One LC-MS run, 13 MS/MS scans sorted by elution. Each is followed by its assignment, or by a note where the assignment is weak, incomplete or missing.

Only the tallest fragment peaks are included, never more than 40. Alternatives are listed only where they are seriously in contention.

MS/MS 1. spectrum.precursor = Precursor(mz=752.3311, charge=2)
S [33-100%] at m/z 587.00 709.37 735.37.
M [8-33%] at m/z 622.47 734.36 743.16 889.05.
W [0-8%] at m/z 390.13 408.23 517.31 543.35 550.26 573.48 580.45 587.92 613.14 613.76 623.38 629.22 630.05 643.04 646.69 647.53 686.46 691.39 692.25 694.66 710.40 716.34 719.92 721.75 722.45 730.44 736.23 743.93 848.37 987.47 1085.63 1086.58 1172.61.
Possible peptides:
  SSEDPNEDIVERN - 55%
  other - 45%
Peak annotations:
prec-H2O++: 743.16
b6: 630.05
y4: 517.31

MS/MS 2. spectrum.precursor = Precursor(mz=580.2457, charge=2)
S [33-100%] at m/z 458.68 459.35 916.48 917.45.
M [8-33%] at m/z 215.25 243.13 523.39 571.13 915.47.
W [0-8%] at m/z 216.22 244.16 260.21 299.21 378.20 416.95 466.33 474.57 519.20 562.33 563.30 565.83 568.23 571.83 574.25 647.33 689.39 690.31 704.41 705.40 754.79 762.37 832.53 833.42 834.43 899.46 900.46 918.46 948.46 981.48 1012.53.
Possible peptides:
  NPDADKGPWC(+57.02) - 90%
Share of listed intensity explained: 10% | From protein: Plasminogen (PLG, P00747) | Termini: one end was not made by the enzyme
Peak annotations:
prec-H2O++: 571.13
y9++: 523.39
y7: 833.42
y6: 762.37
b9: 981.48
y8: 948.46
y4: 519.20
y7 M+1: 834.43

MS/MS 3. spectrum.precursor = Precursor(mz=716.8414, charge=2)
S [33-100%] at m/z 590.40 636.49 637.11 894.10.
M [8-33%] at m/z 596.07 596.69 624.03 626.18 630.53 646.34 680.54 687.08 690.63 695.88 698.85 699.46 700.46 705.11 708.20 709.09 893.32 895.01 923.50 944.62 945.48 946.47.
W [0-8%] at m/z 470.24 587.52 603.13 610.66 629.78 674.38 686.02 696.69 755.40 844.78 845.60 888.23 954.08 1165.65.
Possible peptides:
  LDGTTPVC(+57.02)EDIGR - 60%
  other - 40%
Peak annotations:
y8: 945.48
y8 M+1: 946.47
b5-H2O: 470.24
y11++: 603.13

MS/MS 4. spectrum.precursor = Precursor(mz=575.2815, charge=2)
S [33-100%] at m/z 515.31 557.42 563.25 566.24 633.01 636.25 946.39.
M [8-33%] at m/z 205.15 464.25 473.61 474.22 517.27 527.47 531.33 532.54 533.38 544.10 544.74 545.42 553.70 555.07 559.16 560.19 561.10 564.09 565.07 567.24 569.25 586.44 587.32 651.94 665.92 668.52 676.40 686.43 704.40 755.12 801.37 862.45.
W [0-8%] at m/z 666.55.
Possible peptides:
  GTEWLVN(+0.98)SSR - 98%
Share of listed intensity explained: 35% | From protein: Contactin-1 (CNTN1, Q12860)
Peak annotations:
prec-H2O++: 566.24
y5: 563.25
y4: 464.25
y6: 676.40
b6: 686.43
y7: 862.45
b5: 587.32
b5-H2O: 569.25
b4: 474.22
y5 M+1: 564.09
b7: 801.37

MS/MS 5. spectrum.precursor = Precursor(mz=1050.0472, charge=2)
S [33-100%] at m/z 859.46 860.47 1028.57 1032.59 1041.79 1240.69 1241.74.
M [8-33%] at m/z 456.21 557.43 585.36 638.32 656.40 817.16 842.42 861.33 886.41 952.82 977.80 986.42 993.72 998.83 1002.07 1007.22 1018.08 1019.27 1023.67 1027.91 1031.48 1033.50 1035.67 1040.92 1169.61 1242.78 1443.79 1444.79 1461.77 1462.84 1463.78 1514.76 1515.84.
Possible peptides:
  SLRVEAPTTLGDNTAANNVR - 90%
Share of listed intensity explained: 50% | From protein: Vitelline membrane outer layer protein 1 homolog (VMO1, Q7Z5L0) | Termini: one end was not made by the enzyme
Peak annotations:
y8: 859.46
b12: 1240.69
b12 M+1: 1241.74
y8 M+1: 860.47
b5: 585.36
y14: 1443.79
y15: 1514.76
y10: 1031.48
y14 M+1: 1444.79
y8-NH3: 842.42
prec-H2O++: 1040.92
b6: 656.40
b4: 456.21
a5: 557.43
b6-H2O: 638.32

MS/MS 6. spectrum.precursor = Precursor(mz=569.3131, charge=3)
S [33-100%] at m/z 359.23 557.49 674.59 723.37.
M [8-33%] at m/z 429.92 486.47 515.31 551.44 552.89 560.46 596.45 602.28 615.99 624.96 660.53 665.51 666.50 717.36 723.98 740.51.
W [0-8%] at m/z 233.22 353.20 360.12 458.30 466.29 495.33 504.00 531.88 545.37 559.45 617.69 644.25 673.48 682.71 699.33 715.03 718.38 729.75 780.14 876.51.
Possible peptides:
  RLIYAASSLQ(+0.98)SGVPSR - 80%
  R(+0.98)LIYAASSLQSGVPSR - 10%
Same sequence; the site is what is uncertain.
From protein: Immunoglobulin kappa variable 1-17 (IGKV1-17, P01599)
Peak annotations, assuming the first:
b13++: 674.59
y3: 359.23
b14++: 723.37
b11++: 596.45
b10++: 552.89
y5: 515.31
b13-H2O++: 665.51
b12-H2O++: 615.99
b12++: 624.96
a6: 660.53
y6: 602.28
y4: 458.30
y3 M+1: 360.12
y11++: 545.37
y9++: 466.29

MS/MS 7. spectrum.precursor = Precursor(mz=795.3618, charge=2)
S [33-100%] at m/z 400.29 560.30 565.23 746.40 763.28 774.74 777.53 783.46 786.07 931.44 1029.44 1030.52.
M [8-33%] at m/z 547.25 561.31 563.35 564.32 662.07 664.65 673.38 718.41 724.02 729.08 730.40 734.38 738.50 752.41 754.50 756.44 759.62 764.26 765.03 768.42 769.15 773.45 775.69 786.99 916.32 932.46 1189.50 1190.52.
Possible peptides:
  IFM(+15.99)SYEEIC(+57.02)PQR at M+1 - 99%
Share of listed intensity explained: 42% | From protein: Follistatin-related protein 4 (FSTL4, Q6MZW2)
Peak annotations:
y4: 560.30
prec-H2O++: 786.07
b8: 1029.44
y3: 400.29
y7: 931.44
b8 M+1: 1030.52
b9: 1189.50
y11++: 738.50
y5: 673.38
b9 M+1: 1190.52
y4 M+1: 561.31
y7 M+1: 932.46
b7: 916.32

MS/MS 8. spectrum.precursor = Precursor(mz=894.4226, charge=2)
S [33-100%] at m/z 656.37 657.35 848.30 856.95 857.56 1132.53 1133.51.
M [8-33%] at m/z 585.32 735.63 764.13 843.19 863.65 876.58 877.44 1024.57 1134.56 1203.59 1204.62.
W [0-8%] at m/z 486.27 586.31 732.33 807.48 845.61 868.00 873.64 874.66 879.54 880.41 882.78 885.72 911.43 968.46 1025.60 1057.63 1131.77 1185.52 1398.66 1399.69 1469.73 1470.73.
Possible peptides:
  VDRDVAPGTLC(+57.02)DVAGWG - 99%
Share of listed intensity explained: 65% | From protein: Complement factor D (CFD, P00746) | Termini: one end was not made by the enzyme
Peak annotations:
b6: 656.37
y11: 1132.53
y11 M+1: 1133.51
b16++: 856.95
b6 M+1: 657.35
b5: 585.32
b15++ or y7: 764.13
y12: 1203.59
y8: 877.44
b14++: 735.63
b10: 1024.57
b10 M+1: 1025.60
b13: 1398.66
b9: 911.43
b14 M+1: 1470.73
b14: 1469.73
b4: 486.27
y12-H2O: 1185.52

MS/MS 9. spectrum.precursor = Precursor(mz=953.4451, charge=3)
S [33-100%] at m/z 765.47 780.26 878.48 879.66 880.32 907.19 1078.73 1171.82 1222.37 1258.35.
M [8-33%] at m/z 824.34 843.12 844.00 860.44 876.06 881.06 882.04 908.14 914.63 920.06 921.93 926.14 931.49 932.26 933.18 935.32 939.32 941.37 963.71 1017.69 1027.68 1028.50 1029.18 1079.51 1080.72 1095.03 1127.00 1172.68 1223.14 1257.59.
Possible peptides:
  SGAQ(+0.98)ATWTELPWPHEKVDGALC(+57.02)M(+15.99)EK - 40%
  SGAQATWTELPWPHEKVDGALC(+57.02)M(+15.99)EK at M+1 - 35%
  other - 25%
A deamidated peptide is hard to tell from a heavier isotope of the unmodified one.
Peak annotations, assuming the first:
y15++: 907.19
y19++: 1171.82
y20++: 1222.37
y18++: 1078.73
y13++: 765.47
y21++: 1257.59
y16++: 963.71
y8: 939.32
y7: 824.34

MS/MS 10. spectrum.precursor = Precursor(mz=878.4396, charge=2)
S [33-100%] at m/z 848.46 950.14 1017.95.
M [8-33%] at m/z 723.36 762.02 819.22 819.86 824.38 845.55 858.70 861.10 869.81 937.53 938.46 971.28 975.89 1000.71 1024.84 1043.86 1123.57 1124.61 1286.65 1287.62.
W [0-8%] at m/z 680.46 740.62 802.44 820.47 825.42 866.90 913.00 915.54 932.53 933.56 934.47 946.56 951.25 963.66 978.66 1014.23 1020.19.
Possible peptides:
  LENIYWLTNQGNYK - 90%
Share of listed intensity explained: 19% | From protein: Angiopoietin-related protein 2 (ANGPTL2, Q9UKU9) | Termini: one end was not made by the enzyme
Peak annotations:
y7: 824.38
y9: 1123.57
y8: 937.53
y9 M+1: 1124.61
y10: 1286.65
y6: 723.36
b7: 932.53
b7-NH3: 915.54
y7 M+1: 825.42
b6-NH3: 802.44
b7 M+1: 933.56

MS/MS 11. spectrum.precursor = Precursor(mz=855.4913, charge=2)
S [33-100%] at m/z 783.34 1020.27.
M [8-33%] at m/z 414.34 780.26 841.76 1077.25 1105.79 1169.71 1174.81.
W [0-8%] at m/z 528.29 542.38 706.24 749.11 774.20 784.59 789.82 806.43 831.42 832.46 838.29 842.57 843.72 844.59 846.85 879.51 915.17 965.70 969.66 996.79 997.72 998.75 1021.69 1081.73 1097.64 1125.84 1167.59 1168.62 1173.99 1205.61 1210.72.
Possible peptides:
  WLAELQQWLKPGLK - 90%
Share of listed intensity explained: 11% | From protein: Monocyte differentiation antigen CD14 (CD14, P08571) | Termini: one end was not made by the enzyme
Peak annotations:
y4: 414.34
y7: 841.76
b9: 1168.62
y5: 542.38
y10: 1210.72
y9: 1097.64
y8: 969.66
y7 M+1: 842.57

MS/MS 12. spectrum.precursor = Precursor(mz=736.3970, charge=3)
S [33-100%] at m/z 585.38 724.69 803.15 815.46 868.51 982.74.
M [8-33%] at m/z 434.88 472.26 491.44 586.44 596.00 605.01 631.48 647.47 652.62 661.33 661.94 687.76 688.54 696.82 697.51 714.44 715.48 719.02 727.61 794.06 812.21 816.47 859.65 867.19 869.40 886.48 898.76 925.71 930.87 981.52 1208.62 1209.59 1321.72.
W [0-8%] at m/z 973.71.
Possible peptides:
  ETLLWHN(+0.98)ITVIATEINNPK - 75%
  other - 25%
Peak annotations:
y5: 585.38
b14-H2O++: 803.15
y7: 815.46
b17++: 982.74
b15++: 868.51
y6: 714.44
y8: 886.48
b16++: 925.71
b14++: 812.21
b10-H2O++: 596.00
b12++: 696.82
b10++: 605.01
b11++: 661.33
b10: 1208.62
y5 M+1: 586.44
y4: 472.26
b11-H2O++: 652.62
y9-H2O: 981.52
y6 M+1: 715.48
y9-H2O++: 491.44
y7 M+1: 816.47
b15-H2O++: 859.65
y15-H2O++: 867.19
b11: 1321.72
b10 M+1: 1209.59
b17-H2O++: 973.71

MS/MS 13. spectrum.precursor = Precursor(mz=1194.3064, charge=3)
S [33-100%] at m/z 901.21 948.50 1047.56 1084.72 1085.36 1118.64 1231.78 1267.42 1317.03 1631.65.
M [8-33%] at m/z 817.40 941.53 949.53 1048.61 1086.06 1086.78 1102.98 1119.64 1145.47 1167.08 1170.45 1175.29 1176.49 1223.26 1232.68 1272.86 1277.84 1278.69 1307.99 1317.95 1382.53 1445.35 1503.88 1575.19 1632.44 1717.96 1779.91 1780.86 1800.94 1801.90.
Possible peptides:
  GITSVVPSHQATVLLFEPSN(+0.98)GTLLAVMDGNVITAK - 70%
  GITSVVPSHQATVLLFEPSNGTLLAVMDGNVITAK at M+1 - 5%
  other - 25%
Peak annotations, assuming the first:
y9: 948.50
b26++: 1317.03
y11: 1118.64
b32++: 1631.65
b25++: 1267.42
y12: 1231.78
y18++: 901.21
y10: 1047.56
b13: 1277.84
b31++: 1575.19
y10 M+1: 1048.61
b17: 1779.91
y11 M+1: 1119.64
y8: 817.40
b13 M+1: 1278.69
b34++: 1717.96
y12 M+1: 1232.68
b24-H2O++: 1223.26
b23-NH3++ or b23-H2O++: 1167.08
y9 M+1: 949.53
b17 M+1: 1780.86
b15: 1503.88

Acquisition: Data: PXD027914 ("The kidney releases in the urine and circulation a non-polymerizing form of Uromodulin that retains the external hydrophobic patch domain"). The analysed material came from Homo sapiens. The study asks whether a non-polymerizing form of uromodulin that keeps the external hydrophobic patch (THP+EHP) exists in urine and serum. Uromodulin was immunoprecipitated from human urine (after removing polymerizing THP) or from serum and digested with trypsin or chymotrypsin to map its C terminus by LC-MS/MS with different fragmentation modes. Sample conditions: method: Orbitrap Fusion Lumos, trypsin digest, CID. The digestion used trypsin. Fragmentation used: CID. Fragment masses are of low resolution, good to about 0.5 m/z.